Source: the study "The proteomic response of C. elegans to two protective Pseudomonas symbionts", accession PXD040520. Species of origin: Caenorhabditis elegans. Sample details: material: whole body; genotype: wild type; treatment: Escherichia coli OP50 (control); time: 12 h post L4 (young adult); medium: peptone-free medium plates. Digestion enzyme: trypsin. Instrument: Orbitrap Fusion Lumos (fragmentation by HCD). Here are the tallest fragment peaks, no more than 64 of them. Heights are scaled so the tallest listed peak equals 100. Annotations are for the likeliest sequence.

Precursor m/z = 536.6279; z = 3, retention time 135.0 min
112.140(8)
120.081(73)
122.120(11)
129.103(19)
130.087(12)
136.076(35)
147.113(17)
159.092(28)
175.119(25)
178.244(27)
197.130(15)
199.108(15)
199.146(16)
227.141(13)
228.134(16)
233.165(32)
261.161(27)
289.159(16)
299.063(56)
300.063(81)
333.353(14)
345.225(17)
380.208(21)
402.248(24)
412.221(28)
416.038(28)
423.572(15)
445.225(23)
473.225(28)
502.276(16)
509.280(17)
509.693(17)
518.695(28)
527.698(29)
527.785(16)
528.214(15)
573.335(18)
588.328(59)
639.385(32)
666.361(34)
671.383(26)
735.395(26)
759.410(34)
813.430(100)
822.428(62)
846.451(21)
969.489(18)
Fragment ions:
ion	m/z
y(1)	175.119
y(2)	289.159
y(3)	402.248
y(4)	588.328
y(5)	735.395
y(6)	822.428
y(7)	969.489
b(6)	639.385
int. PSNL	412.221
Imm-F	120.081
Imm-W	159.092
Proposed peptide: KVPSNLFSFWLNR
Assignment confidence: 99%
Theoretical neutral mass: 1606.8620 Da | Cleavages seen: 7 of 12 | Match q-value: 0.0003 | Protein: Aspartic protease 4 (asp-4, Q21966) | Taxon: Caenorhabditis elegans | Precursor neutral mass: 1606.862 Da | Order not shown by the fragments: K1-L6